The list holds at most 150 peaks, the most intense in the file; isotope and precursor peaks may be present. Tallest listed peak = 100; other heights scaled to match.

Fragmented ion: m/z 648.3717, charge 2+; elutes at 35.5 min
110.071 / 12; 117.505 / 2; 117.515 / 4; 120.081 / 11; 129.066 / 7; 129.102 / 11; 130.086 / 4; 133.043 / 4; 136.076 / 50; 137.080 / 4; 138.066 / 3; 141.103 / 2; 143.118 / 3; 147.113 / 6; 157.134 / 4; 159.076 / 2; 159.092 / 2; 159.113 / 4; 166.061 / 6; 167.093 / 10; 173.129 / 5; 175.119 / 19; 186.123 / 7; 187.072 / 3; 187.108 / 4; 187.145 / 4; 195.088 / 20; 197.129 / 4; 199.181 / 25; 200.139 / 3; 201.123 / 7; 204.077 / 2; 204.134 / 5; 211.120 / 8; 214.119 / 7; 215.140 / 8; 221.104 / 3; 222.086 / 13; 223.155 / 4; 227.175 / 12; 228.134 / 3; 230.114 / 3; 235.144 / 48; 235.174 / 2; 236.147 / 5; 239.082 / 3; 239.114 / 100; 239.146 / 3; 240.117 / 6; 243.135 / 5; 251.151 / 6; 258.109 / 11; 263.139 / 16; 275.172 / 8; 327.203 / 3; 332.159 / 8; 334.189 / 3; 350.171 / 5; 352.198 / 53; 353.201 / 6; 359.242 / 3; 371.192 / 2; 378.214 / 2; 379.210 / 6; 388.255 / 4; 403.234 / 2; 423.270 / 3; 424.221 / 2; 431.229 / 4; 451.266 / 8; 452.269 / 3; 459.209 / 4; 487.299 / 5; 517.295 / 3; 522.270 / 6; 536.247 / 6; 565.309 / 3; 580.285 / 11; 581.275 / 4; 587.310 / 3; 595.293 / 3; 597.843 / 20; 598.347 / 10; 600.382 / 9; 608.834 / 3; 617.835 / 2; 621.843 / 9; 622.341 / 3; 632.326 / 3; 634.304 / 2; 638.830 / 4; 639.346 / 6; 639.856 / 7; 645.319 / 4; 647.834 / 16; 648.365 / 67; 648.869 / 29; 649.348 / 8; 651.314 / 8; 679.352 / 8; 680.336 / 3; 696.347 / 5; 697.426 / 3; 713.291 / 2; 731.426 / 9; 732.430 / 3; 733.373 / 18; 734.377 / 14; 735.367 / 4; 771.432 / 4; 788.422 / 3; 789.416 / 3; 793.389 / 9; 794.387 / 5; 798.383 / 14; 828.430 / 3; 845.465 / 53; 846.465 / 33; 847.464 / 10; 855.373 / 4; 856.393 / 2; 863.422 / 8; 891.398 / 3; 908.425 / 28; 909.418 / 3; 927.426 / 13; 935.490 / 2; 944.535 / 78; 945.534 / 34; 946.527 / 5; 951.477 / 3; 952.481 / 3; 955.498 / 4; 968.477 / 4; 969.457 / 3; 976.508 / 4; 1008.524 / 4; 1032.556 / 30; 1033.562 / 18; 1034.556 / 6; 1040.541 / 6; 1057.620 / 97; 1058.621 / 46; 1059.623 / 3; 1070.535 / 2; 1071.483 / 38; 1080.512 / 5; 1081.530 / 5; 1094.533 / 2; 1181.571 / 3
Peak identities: 239.11 is b2, 1057.62 is y9, 944.54 is y8, 648.37 is precursor++, 352.20 is b3, 845.47 is y7, 1058.62 is y9 M+1, 945.53 is y8 M+1, 846.47 is y7 M+1, 648.87 is precursor++ M+1, 597.84 is y10++, 175.12 is y1, 110.07 is immonium H, 847.46 is y7 M+2, 598.35 is y10++ M+1, 600.38 is y5, 731.43 is y6, 451.27 is b4, 211.12 is a2, 639.86 is precursor-NH3++, 214.12 is internal-VN, 186.12 is internal-VN-CO, 353.20 is b3 M+1, 240.12 is b2 M+1, 251.15 is internal-HL, 696.35 is b6, 487.30 is y4, 223.16 is internal-HL-CO, 1008.52 is b9, 334.19 is b3-H2O, 221.10 is b2-H2O, 732.43 is y6 M+1, 452.27 is b4 M+1, 1059.62 is y9 M+2, 327.20 is internal-LVN, 359.24 is y3, 423.27 is a4, 565.31 is b5
Match: THLVNMIQAIR, very likely, 90%
PTMs: none
Intensity explained: 49%
Backbone bonds with an ion: 10 of 10
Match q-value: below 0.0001
Precursor neutral mass: 1294.729 Da

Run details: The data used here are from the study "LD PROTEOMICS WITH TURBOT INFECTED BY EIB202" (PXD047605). Species: Scophthalmus maximus. Recorded for this sample: material: liver lipid droplets; time: 48 hours post-injection; treatment: PBS injection (control). Proteins were cut into peptides with trypsin. The mass spectrometer used was Q Exactive HF, with HCD as the fragmentation method.